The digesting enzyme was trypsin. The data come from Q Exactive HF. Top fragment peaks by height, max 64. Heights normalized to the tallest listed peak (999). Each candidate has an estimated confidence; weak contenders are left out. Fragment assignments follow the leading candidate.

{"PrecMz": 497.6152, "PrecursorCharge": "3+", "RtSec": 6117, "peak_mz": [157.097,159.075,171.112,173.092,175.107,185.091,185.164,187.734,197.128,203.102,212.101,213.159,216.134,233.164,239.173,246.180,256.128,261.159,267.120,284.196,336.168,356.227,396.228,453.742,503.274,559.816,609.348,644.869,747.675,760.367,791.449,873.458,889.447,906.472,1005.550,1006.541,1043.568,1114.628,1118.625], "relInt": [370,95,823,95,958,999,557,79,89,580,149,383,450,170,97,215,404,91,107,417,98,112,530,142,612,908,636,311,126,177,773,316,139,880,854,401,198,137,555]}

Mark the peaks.
246.180: y2
261.159: y4(2+)
791.449: y6
396.228: y6(2+)
906.472: y7
453.742: y7(2+)
1005.550: y8
503.274: y8(2+)
1118.625: y9
559.816: y9(2+)
609.348: y10(2+)
644.869: y11(2+)
203.102: b2
356.227: y3-H2O
889.447: y7-NH3
185.091: b2-H2O
256.128: b3-H2O
175.107: a2
171.112: int AV
173.092: int TA
185.164: int VL-CO
213.159: int VL
284.196: int AVL

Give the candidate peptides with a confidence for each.
TTAVLVDNRFQVK - very high

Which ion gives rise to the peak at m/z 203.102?
Ion: b2. m/z: 203.102. Corresponds to the first 2 residues (TT), charge 1+.